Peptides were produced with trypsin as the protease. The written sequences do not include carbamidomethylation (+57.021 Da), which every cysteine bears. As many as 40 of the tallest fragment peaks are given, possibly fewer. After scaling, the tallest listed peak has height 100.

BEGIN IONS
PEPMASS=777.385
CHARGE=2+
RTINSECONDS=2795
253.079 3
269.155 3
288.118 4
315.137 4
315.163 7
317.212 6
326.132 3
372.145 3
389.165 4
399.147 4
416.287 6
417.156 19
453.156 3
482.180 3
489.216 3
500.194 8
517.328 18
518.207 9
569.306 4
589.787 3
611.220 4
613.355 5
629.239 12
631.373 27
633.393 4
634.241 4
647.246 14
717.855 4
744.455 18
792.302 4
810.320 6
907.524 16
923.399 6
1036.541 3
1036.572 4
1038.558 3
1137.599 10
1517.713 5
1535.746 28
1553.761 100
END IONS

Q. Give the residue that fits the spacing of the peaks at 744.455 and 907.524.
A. The separation is 163.069, consistent with tyrosine (Y) at residue mass 163.063.

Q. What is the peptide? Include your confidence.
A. TGEETEYLNTVIGK (99%)

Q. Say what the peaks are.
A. b3 at 288.118 | NTV internal at 315.163 | y3 at 317.212 | a4 at 389.165 | b4-H2O at 399.147 | y4 at 416.287 | b4 at 417.156 | b5-H2O at 500.194 | y5 at 517.328 | b5 at 518.207 | y10^2 at 569.306 | y6-H2O at 613.355 | b6-H2O at 629.239 | y6 at 631.373 | b6 at 647.246 | y13-H2O^2 at 717.855 | y7 at 744.455 | b7-H2O at 792.302 | b7 at 810.320 | y8 at 907.524 | b8 at 923.399 | y9 at 1036.572 | y10 at 1137.599 | precursor at 1553.761